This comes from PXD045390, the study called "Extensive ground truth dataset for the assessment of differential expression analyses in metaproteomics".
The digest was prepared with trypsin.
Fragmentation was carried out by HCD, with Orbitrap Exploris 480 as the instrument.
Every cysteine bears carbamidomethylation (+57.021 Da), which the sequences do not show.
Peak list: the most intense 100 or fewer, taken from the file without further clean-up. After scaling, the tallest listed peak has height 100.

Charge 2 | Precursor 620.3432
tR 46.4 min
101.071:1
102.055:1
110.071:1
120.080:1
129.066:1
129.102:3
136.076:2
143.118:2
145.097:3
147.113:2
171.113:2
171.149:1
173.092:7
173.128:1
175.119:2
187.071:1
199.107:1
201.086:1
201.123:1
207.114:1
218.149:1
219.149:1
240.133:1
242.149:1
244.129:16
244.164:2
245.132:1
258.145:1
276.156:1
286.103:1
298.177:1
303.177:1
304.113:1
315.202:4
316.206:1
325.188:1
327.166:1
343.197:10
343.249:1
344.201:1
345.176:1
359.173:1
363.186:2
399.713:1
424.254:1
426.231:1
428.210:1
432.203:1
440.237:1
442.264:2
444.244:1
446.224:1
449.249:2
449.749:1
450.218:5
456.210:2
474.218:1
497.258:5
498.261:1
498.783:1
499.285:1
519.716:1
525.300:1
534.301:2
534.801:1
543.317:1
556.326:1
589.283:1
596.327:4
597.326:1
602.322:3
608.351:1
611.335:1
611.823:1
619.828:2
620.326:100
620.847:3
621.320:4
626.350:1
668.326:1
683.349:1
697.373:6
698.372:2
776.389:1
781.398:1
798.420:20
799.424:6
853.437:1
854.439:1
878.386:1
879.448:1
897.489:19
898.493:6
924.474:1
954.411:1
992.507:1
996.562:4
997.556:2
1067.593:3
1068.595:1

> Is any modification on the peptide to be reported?
No, none to report.

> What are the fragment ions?
m/z 175.119: y1
m/z 303.177: y2
m/z 440.237: y3
m/z 497.258: y4
m/z 596.327: y5
m/z 697.373: y6
m/z 798.420: y7
m/z 399.713: y7^2
m/z 897.489: y8
m/z 449.249: y8^2
m/z 996.562: y9
m/z 498.783: y9^2
m/z 1067.593: y10
m/z 534.301: y10^2
m/z 173.092: b2
m/z 244.129: b3
m/z 343.197: b4
m/z 442.264: b5
m/z 543.317: b6
m/z 781.398: y7-NH3
m/z 325.188: b4-H2O
m/z 424.254: b5-H2O
m/z 525.300: b6-H2O
m/z 626.350: b7-H2O
m/z 145.097: a2
m/z 315.202: a4
m/z 611.335: precursor-H2O^2
m/z 143.118: internal AV-CO
m/z 171.113: internal AV
m/z 173.128: internal VT-CO
m/z 201.123: internal VT
m/z 240.133: internal TVG-H2O
m/z 242.149: internal AAV
m/z 258.145: internal TVG
m/z 101.071: immonium Q
m/z 110.071: immonium H
m/z 245.132: b3 M+1
m/z 316.206: a4 M+1
m/z 344.201: b4 M+1
m/z 449.749: y8^2 M+1
m/z 498.261: y4 M+1
m/z 499.285: y9^2 M+1
m/z 534.801: y10^2 M+1
m/z 597.326: y5 M+1
m/z 698.372: y6 M+1
m/z 799.424: y7 M+1
m/z 898.493: y8 M+1
m/z 1068.595: y10 M+1

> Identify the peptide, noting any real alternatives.
TAAVVTTVGHQR (confidence 0.99)

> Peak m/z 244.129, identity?
mz=244.129; ion=b3; description=the first 3 residues (TAA), charge 1+

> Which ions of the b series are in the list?
b2, b3, b4, b5 and b6.

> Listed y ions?
y1, y2, y3, y4, y5, y6, y7, y8, y9 and y10.